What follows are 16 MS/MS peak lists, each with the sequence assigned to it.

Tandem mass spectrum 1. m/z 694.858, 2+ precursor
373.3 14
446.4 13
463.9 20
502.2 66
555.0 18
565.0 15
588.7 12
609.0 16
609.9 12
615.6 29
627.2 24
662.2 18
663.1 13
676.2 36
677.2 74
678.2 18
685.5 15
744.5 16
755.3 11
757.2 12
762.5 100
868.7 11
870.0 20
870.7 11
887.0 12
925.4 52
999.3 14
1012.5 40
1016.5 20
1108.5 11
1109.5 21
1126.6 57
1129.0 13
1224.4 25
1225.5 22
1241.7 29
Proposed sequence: FDNSYFLELLK (0.95)
Cleavages seen: 8 of 10; Neutral mass: 1387.701 Da
What each peak is: 373.3 -> y3 +LLK, 502.2 -> y4 +E, 615.6 -> y5 +L, 762.5 -> y6 +F, 925.4 -> y7 +Y, 1012.5 -> y8 +S, 1126.6 -> y9 +N, 1241.7 -> y10 +D, 463.9 -> b4, 627.2 -> b5 +Y, 1016.5 -> b8 +FLE, 744.5 -> y6-H2O, 1108.5 -> y9-H2O, 1109.5 -> y9-NH3, 757.2 -> b6-NH3, 999.3 -> b8-NH3, 1224.4 -> b10-H2O or y10-NH3

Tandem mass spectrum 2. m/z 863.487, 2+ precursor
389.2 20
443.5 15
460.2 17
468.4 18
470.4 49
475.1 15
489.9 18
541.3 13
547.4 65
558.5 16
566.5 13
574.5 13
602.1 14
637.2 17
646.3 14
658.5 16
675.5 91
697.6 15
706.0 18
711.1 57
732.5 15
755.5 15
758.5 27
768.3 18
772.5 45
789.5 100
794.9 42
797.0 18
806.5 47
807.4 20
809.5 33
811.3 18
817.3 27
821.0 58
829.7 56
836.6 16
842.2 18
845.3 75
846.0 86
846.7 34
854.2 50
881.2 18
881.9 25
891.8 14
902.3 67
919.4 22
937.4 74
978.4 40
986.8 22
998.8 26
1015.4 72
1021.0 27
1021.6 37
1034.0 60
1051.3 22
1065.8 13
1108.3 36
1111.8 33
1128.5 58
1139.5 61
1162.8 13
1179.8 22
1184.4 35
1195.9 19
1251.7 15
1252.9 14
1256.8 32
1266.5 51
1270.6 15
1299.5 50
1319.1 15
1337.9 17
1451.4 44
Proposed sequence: LDQLQLLLNGASANGAK (0.90)
Cleavages seen: 9 of 16; Protein match: phosphoglycerate mutase (2,3-diphosphoglycerate-independent) (Os05g0482700, B9FKT5); Protein's organism: Oryza sativa; Neutral mass: 1724.959 Da
What each peak is: 389.2 -> y4, 460.2 -> y5 +A, 547.4 -> y6 +S, 789.5 -> y9 +NGA, 902.3 -> y10 +L, 1015.4 -> y11 +L, 1128.5 -> y12 +L, 1256.8 -> y13 +Q, 711.1 -> b6, 937.4 -> b8 +LL, 1108.3 -> b10 +NG, 1266.5 -> b12 +AS, 919.4 -> b8-H2O, 854.2 -> prec-H2O 2+

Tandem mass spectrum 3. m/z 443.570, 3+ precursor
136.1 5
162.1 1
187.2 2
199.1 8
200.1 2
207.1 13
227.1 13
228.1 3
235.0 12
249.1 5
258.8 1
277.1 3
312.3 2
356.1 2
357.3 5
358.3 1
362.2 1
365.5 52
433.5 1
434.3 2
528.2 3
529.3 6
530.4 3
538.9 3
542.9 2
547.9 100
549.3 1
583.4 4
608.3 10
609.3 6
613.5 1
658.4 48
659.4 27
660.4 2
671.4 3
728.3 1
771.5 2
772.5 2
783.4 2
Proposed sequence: YAPTIGISVDHR (0.99)
Cleavages seen: 4 of 11; Neutral mass: 1327.688 Da
What each peak is: 312.3 -> y2 +HR, 783.4 -> y7, 547.9 -> y10 2+ +PTI, 365.5 -> y10 3+, 583.4 -> y11 2+ +A, 235.0 -> b2 +YA, 538.9 -> y10-H2O 2+, 528.2 -> b5-H2O, 207.1 -> a2

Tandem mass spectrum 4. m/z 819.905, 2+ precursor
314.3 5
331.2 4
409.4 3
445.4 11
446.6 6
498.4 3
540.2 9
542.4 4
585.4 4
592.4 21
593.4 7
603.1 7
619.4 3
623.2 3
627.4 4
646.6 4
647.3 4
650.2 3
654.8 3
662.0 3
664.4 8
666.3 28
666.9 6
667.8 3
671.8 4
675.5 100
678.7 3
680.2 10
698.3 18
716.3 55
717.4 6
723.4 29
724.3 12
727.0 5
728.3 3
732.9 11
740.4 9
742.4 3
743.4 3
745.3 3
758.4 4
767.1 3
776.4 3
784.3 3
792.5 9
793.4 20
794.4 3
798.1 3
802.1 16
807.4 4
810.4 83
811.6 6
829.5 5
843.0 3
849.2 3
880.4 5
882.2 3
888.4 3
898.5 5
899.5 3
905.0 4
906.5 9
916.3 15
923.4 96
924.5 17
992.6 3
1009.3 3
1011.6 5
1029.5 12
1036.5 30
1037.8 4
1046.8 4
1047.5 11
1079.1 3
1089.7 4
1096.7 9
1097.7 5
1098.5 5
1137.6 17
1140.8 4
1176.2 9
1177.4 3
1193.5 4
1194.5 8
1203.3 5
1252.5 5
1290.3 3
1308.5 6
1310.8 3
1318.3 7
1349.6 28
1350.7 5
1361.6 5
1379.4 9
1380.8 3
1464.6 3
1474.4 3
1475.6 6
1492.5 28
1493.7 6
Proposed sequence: SSDPDTLLSMFNAIK (0.99)
Cleavages seen: 13 of 14; Neutral mass: 1637.795 Da
What each peak is: 331.2 -> y3 +AIK, 445.4 -> y4 +N, 592.4 -> y5 +F, 723.4 -> y6 +M, 810.4 -> y7 +S, 923.4 -> y8 +L, 1036.5 -> y9 +L, 1137.6 -> y10 +T, 1252.5 -> y11 +D, 1349.6 -> y12 +P, 675.5 -> y12 2+, 732.9 -> y13 2+ +D, 603.1 -> b6, 716.3 -> b7 +L, 829.5 -> b8 +L, 916.3 -> b9 +S, 1047.5 -> b10 +M, 1194.5 -> b11 +F, 1308.5 -> b12 +N, 1379.4 -> b13 +A, 1492.5 -> b14 +I, 792.5 -> y7-H2O, 793.4 -> y7-NH3, 906.5 -> y8-NH3, 698.3 -> b7-H2O, 898.5 -> b9-H2O, 1029.5 -> b10-H2O, 1361.6 -> b13-H2O, 1475.6 -> b14-NH3, 593.4 -> y5 isotope, 717.4 -> b7 isotope, 724.3 -> y6 isotope, 794.4 -> y7-NH3 isotope, 899.5 -> b9-H2O isotope, 924.5 -> y8 isotope, 1350.7 -> y12 isotope, 1493.7 -> b14 isotope

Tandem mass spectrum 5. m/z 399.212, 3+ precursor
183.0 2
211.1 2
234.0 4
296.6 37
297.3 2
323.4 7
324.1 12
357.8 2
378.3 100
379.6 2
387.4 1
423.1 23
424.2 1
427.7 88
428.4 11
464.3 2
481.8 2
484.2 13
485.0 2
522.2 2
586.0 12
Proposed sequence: EVIVYKDDSK (0.99)
Cleavages seen: 6 of 9; Neutral mass: 1194.614 Da
What each peak is: 234.0 -> y2 +SK, 464.3 -> y4 +DD, 296.6 -> y5 2+ +K, 378.3 -> y6 2+ +Y, 427.7 -> y7 2+ +V, 484.2 -> y8 2+ +I, 323.4 -> y8 3+, 481.8 -> b8 2+, 211.1 -> b2-H2O, 324.1 -> b3-H2O, 423.1 -> b4-H2O, 424.2 -> b4-H2O isotope

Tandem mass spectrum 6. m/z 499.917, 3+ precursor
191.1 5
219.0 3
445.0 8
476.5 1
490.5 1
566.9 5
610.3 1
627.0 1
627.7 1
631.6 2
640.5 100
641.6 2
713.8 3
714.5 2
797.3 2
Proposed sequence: AFFEDYKEAHLK (0.90)
Cleavages seen: 4 of 11; Protein match: L-ascorbate peroxidase 1, cytosolic (APX1, Q10N21); Protein's organism: Oryza sativa; Neutral mass: 1496.729 Da
What each peak is: 445.0 -> y7 2+, 566.9 -> y9 2+ +ED, 640.5 -> y10 2+ +F, 713.8 -> y11 2+ +F, 219.0 -> b2 +AF, 610.3 -> b5 +FED, 191.1 -> a2

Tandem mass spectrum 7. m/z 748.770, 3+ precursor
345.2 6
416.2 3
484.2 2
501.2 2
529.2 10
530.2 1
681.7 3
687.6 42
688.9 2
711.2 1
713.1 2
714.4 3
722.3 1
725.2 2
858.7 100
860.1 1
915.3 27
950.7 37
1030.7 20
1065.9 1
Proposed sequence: LAC(cam)ALPAVVVAVELPLAPERR (0.90)
Cleavages seen: 4 of 20; Neutral mass: 2243.288 Da
What each peak is: 858.7 -> y16 2+, 915.3 -> y17 2+ +L, 950.7 -> y18 2+ +A, 1030.7 -> y19 2+ +C(cam), 687.6 -> y19 3+, 345.2 -> b3 +LAC(cam), 416.2 -> b4 +A, 529.2 -> b5 +L, 501.2 -> a5, 530.2 -> b5 isotope

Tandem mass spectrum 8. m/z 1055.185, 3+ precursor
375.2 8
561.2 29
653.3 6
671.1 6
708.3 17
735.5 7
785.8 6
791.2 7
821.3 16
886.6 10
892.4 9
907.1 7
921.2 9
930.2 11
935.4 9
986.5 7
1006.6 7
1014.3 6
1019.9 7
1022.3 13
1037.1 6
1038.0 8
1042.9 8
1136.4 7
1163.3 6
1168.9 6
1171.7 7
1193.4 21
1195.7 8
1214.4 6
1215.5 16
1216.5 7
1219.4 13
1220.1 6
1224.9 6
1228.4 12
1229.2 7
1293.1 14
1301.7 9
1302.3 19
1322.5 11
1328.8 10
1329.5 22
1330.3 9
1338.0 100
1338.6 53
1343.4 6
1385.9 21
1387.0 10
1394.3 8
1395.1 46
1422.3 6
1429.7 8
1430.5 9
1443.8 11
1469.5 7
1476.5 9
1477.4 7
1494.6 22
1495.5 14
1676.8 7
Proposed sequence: EFVLPEIDSDHIVSLFEGNSNLFWAER (0.99)
Cleavages seen: 18 of 26; Protein match: threonine synthase (Os01g0693800, Q0JK67); Protein's organism: Oryza sativa; Neutral mass: 3162.533 Da
What each peak is: 375.2 -> y3 +AER, 561.2 -> y4 +W, 708.3 -> y5 +F, 821.3 -> y6 +L, 935.4 -> y7 +N, 1022.3 -> y8 +S, 1136.4 -> y9 +N, 1193.4 -> y10 +G, 1322.5 -> y11 +E, 1469.5 -> y12 +F, 1168.9 -> y20 2+, 1224.9 -> y21 2+ +I, 1338.0 -> y23 2+ +PE, 892.4 -> y23 3+, 930.2 -> y24 3+ +L, 1443.8 -> y25 2+ +V, 1494.6 -> b13, 791.2 -> b14 2+ +S, 921.2 -> b16 2+ +LF, 1014.3 -> b18 2+ +EG, 1228.4 -> b22 2+, 1302.3 -> b23 2+ +F, 1430.5 -> b25 2+ +WA, 1676.8 -> b15-H2O, 1219.4 -> b22-H2O 2+, 1293.1 -> b23-H2O 2+, 1329.5 -> y23-NH3 2+ or y23-H2O 2+, 1395.1 -> b24 2+ or y24 2+, 1495.5 -> b13 isotope

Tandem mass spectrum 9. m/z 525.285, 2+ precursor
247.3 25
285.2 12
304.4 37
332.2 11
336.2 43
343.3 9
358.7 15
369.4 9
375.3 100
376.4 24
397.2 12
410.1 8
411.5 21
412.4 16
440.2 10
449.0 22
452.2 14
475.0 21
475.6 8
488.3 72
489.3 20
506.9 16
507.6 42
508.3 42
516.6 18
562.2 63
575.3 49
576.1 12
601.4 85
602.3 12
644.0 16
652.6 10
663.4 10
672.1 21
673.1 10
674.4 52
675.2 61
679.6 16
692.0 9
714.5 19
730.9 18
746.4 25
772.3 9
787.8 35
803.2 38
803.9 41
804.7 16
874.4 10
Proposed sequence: DGYLLLAER (0.99)
Cleavages seen: 5 of 8; Neutral mass: 1048.555 Da
What each peak is: 304.4 -> y2 +ER, 375.3 -> y3 +A, 488.3 -> y4 +L, 601.4 -> y5 +L, 714.5 -> y6 +L, 336.2 -> b3 +DGY, 562.2 -> b5 +LL, 675.2 -> b6 +L, 746.4 -> b7 +A, 516.6 -> prec-H2O 2+, 376.4 -> y3 isotope, 489.3 -> y4 isotope, 602.3 -> y5 isotope

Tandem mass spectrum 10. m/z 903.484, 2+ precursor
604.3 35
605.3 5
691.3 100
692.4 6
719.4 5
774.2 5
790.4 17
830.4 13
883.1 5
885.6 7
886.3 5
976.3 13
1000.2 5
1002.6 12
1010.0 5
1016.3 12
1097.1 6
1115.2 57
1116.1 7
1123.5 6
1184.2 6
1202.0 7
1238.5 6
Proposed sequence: ELVLLDFWVSPFGQR (0.90)
Cleavages seen: 6 of 14; Protein match: Probable glutathione S-transferase GSTU1 (GSTU1, Q10CE7); Protein's organism: Oryza sativa; Neutral mass: 1804.953 Da
What each peak is: 604.3 -> y5, 691.3 -> y6 +S, 790.4 -> y7 +V, 976.3 -> y8 +W, 1123.5 -> y9 +F, 1238.5 -> y10 +D, 830.4 -> b7, 1016.3 -> b8 +W, 605.3 -> y5 isotope, 692.4 -> y6 isotope

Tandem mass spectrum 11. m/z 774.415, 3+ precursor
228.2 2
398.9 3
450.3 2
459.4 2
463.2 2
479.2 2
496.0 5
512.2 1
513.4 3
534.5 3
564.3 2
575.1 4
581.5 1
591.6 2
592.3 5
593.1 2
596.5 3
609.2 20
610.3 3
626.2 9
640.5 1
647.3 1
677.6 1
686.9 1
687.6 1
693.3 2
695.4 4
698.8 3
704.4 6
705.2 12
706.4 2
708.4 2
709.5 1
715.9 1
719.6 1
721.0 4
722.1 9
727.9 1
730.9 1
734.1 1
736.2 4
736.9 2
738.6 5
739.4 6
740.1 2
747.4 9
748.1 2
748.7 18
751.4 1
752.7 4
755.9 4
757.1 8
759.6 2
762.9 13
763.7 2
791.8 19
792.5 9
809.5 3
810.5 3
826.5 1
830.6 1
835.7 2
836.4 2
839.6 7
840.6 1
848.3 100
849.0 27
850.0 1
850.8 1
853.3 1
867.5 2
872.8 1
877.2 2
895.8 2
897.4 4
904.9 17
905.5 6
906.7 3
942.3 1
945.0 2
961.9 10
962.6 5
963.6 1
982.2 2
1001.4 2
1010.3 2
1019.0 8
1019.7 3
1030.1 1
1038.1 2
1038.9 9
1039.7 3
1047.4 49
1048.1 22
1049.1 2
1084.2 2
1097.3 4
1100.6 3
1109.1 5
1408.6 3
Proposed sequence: NLGNNILSSPTLSLSDVHNLGR (0.99)
Cleavages seen: 11 of 21; Neutral mass: 2320.223 Da
What each peak is: 596.5 -> y5, 695.4 -> y6 +V, 897.4 -> y8 +SD, 1408.6 -> y13, 705.2 -> y13 2+, 748.7 -> y14 2+ +S, 791.8 -> y15 2+ +S, 848.3 -> y16 2+ +L, 904.9 -> y17 2+ +I, 961.9 -> y18 2+ +N, 1019.0 -> y19 2+ +N, 1047.4 -> y20 2+ +G, 513.4 -> b5, 626.2 -> b6 +I, 839.6 -> y16-H2O 2+, 609.2 -> b6-NH3, 809.5 -> b8-NH3, 747.4 -> b15-H2O 2+, 1038.9 -> y20-H2O 2+ or y20-NH3 2+, 610.3 -> b6-NH3 isotope

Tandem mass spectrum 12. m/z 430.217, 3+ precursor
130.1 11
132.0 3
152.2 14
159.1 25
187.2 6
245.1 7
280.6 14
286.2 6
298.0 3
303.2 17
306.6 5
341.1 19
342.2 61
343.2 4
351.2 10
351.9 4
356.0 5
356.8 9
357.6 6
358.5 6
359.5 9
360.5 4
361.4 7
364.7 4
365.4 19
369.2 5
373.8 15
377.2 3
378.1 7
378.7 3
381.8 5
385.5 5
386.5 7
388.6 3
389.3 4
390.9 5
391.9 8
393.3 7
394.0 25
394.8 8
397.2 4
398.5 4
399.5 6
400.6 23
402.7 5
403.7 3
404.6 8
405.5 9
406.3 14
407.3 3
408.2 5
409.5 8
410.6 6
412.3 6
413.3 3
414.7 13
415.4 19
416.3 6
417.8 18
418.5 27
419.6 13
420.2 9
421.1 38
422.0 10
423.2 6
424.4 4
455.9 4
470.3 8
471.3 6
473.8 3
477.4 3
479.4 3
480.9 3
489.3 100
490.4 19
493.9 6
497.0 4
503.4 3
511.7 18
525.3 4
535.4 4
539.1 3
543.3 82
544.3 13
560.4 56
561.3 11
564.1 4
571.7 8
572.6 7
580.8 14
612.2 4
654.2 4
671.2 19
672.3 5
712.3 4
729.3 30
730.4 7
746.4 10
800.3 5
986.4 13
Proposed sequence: REEQWAADRK (0.99)
Cleavages seen: 5 of 9; Neutral mass: 1287.629 Da
What each peak is: 303.2 -> y2 +RK, 152.2 -> y2 2+, 489.3 -> y4 +AD, 560.4 -> y5 +A, 280.6 -> y5 2+, 746.4 -> y6 +W, 373.8 -> y6 2+, 543.3 -> b4, 729.3 -> b5 +W, 800.3 -> b6 +A, 400.6 -> b6 2+, 986.4 -> b8 +AD, 571.7 -> b9 2+ +R, 130.1 -> y1-NH3, 397.2 -> b3-H2O, 525.3 -> b4-H2O, 391.9 -> b6-H2O 2+, 159.1 -> immonium W, 490.4 -> y4 isotope, 544.3 -> b4 isotope, 561.3 -> y5 isotope, 730.4 -> b5 isotope

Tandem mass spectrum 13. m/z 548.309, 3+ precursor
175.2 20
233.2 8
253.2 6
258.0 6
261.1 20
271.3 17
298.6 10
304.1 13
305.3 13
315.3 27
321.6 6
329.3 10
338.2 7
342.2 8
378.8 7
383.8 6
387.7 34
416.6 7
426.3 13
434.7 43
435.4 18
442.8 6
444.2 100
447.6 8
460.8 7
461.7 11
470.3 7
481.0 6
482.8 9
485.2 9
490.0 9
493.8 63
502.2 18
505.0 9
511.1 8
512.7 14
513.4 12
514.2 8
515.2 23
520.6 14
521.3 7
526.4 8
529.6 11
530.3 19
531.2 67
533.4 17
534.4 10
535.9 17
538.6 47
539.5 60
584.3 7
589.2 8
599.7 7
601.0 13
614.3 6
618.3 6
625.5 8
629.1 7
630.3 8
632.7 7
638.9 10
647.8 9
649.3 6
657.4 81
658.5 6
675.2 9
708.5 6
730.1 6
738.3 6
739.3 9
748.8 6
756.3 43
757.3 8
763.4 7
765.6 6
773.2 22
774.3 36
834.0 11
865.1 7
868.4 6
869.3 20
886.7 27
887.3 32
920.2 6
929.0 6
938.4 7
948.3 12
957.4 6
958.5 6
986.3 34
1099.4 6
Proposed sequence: RPTC(cam)C(cam)VLVLTKPAK (0.99)
Cleavages seen: 9 of 13; Protein match: H/ACA ribonucleoprotein complex subunit 2 (Os06g0274200, B9FSQ2); Protein's organism: Oryza sativa; Neutral mass: 1641.905 Da
What each peak is: 315.3 -> y3 +PAK, 657.4 -> y6 +LTK, 756.3 -> y7 +V, 378.8 -> y7 2+, 515.2 -> b4, 675.2 -> b5 +C(cam), 774.3 -> b6 +V, 387.7 -> b6 2+, 887.3 -> b7 +L, 444.2 -> b7 2+, 986.3 -> b8 +V, 493.8 -> b8 2+, 1099.4 -> b9 +L, 601.0 -> b10 2+ +T, 748.8 -> b13 2+ +KPA, 329.3 -> y6 2+ or b5-H2O 2+, 426.3 -> y4-NH3 or y8-H2O 2+, 435.4 -> y8 2+ or b7-H2O 2+, 869.3 -> b7-H2O or y8, 658.5 -> y6 isotope

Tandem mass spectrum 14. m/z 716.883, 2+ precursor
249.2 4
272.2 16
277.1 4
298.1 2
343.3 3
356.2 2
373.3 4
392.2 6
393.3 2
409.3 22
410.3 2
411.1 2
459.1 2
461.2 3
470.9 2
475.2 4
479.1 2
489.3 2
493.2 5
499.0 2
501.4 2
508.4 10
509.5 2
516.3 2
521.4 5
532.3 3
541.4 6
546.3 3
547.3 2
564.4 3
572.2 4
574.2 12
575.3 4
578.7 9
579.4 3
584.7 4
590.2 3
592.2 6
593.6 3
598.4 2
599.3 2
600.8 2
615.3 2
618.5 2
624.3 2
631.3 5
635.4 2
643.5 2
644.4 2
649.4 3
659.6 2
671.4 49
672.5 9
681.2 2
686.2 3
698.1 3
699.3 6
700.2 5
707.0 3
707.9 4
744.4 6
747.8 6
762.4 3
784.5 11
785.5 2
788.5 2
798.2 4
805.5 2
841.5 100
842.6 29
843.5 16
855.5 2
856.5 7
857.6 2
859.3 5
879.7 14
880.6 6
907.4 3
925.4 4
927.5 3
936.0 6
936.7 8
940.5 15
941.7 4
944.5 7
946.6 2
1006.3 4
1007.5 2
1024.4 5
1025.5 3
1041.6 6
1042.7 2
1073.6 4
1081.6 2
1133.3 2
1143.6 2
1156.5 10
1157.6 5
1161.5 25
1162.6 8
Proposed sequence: YLDTVGIYVHPR (0.99)
Cleavages seen: 9 of 11; Protein match: Dirigent protein (Os12g0198700, A0A8J8XHF1); Protein's organism: Oryza sativa; Neutral mass: 1431.751 Da
What each peak is: 272.2 -> y2 +PR, 409.3 -> y3 +H, 508.4 -> y4 +V, 671.4 -> y5 +Y, 784.5 -> y6 +I, 841.5 -> y7 +G, 940.5 -> y8 +V, 1041.6 -> y9 +T, 1156.5 -> y10 +D, 578.7 -> y10 2+, 277.1 -> b2 +YL, 493.2 -> b4 +DT, 592.2 -> b5 +V, 649.4 -> b6 +G, 762.4 -> b7 +I, 1161.5 -> b10 +YVH, 475.2 -> b4-H2O, 574.2 -> b5-H2O, 631.3 -> b6-H2O, 744.4 -> b7-H2O, 907.4 -> b8-H2O, 1143.6 -> b10-H2O, 249.2 -> a2, 564.4 -> a5, 410.3 -> y3 isotope, 509.5 -> y4 isotope, 672.5 -> y5 isotope, 785.5 -> y6 isotope, 842.6 -> y7 isotope, 941.7 -> y8 isotope, 1042.7 -> y9 isotope, 1157.6 -> y10 isotope, 1162.6 -> b10 isotope

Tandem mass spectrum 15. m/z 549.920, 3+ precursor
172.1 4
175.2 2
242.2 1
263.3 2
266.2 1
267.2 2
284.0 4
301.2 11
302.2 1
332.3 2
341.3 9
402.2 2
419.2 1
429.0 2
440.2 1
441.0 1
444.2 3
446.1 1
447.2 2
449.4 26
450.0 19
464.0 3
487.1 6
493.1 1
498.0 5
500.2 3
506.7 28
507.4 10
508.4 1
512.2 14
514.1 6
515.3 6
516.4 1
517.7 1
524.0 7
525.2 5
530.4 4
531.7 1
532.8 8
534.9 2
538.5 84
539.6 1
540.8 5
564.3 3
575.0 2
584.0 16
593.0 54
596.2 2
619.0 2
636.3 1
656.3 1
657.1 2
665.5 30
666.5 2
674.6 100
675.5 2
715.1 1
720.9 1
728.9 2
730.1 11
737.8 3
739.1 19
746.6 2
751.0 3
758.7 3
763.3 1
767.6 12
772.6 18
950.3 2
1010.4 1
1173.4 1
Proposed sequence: NGEYGDDSERPPRR (0.99)
Cleavages seen: 8 of 13; Neutral mass: 1646.738 Da
What each peak is: 341.3 -> y5 2+, 449.4 -> y7 2+ +SE, 506.7 -> y8 2+ +D, 564.3 -> y9 2+ +D, 593.0 -> y10 2+ +G, 674.6 -> y11 2+ +Y, 739.1 -> y12 2+ +E, 767.6 -> y13 2+ +G, 512.2 -> y13 3+, 172.1 -> b2 +NG, 301.2 -> b3 +E, 464.0 -> b4 +Y, 498.0 -> y8-H2O 2+, 584.0 -> y10-H2O 2+, 665.5 -> y11-H2O 2+, 730.1 -> y12-H2O 2+, 284.0 -> b3-NH3

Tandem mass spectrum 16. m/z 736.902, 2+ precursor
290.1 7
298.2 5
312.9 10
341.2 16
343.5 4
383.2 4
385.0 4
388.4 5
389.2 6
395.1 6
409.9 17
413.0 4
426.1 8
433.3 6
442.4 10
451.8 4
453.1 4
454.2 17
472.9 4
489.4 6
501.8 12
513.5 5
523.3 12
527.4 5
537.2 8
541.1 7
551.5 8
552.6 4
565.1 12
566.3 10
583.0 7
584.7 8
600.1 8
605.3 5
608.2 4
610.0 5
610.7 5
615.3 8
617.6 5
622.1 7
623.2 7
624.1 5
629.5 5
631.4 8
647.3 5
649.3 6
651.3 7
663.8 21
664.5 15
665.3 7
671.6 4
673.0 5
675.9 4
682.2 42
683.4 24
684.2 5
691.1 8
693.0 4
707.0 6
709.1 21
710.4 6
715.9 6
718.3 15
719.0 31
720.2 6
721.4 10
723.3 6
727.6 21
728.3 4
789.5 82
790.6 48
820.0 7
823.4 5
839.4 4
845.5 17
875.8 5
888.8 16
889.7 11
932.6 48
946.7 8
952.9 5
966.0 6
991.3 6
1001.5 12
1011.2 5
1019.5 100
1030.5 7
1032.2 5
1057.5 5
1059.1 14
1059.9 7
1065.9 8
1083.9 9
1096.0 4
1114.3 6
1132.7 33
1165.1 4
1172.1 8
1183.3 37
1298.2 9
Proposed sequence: AGVILSSVDELVDR (0.99)
Cleavages seen: 7 of 13; Protein match: Electron transfer flavoprotein subunit beta, mitochondrial (ETFB, Q7F9U3); Protein's organism: Oryza sativa; Neutral mass: 1471.789 Da
What each peak is: 290.1 -> y2 +DR, 389.2 -> y3 +V, 631.4 -> y5 +EL, 845.5 -> y7 +VD, 932.6 -> y8 +S, 1019.5 -> y9 +S, 1132.7 -> y10 +L, 341.2 -> b4, 454.2 -> b5 +L, 1001.5 -> y9-H2O, 523.3 -> b6-H2O, 513.5 -> a6

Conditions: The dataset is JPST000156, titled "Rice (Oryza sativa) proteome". Origin (species): Oryza sativa. Proteins were cut into peptides with trypsin. Tandem mass spectra were obtained on LTQ Orbitrap. Low-resolution MS/MS; allow 0.5 m/z on fragment masses.